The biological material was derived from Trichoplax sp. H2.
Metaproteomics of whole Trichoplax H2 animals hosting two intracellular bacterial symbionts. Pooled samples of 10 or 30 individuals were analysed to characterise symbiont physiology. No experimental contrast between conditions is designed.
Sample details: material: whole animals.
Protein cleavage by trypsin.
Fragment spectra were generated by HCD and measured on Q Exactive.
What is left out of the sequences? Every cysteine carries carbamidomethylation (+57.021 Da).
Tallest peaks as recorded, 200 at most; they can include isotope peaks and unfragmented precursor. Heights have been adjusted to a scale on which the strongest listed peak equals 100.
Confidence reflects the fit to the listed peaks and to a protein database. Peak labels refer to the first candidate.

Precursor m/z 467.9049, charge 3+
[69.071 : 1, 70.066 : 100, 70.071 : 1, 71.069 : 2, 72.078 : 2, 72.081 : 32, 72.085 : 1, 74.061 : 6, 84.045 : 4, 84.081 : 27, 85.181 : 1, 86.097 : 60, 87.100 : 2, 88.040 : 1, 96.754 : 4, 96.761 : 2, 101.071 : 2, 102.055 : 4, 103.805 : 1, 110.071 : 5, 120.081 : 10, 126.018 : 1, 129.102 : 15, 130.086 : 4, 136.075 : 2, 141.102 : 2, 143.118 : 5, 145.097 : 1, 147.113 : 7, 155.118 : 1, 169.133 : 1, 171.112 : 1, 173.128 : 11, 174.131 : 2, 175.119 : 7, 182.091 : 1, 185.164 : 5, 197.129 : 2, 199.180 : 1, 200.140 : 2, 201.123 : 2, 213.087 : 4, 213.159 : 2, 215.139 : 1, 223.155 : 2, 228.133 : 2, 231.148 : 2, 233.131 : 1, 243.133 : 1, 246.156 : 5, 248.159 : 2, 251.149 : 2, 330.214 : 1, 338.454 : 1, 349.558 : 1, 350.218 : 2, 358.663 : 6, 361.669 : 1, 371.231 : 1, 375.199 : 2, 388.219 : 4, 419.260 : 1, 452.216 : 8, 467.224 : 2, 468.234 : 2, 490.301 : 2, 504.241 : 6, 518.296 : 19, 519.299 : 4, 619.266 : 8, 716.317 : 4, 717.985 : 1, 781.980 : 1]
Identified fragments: 175.119 is y1 +R; 246.156 is y2 +A; 375.199 is y3 +E; 504.241 is y4 +E; 619.266 is y5 +D; 716.317 is y6 +P; 358.663 is y6(2+); 371.231 is b3 +KIE; 518.296 is b4 +F; 490.301 is a4; 213.087 is PD internal; 215.139 is IE-28 internal; 243.133 is IE internal; 70.066 is imm(P); 84.045 is imm(E-18); 84.081 is imm(K-17); 86.097 is imm(L/I); 88.040 is imm(D); 102.055 is imm(E); 120.081 is imm(F); 71.069 is imm(P) iso1; 87.100 is imm(L/I) iso1; 519.299 is b4 iso1
Likeliest peptide: KIEFPAPDEEAR
Assignment confidence: 0.99
Formula: C62H96N16O21 | Theoretical neutral mass: 1400.6936 Da | Bond coverage: 8 of 11 | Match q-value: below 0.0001 | From protein: AAA+ ATPase domain-containing protein (TRIADDRAFT_49668, B3RLD8) | Neutral mass: 1400.693 Da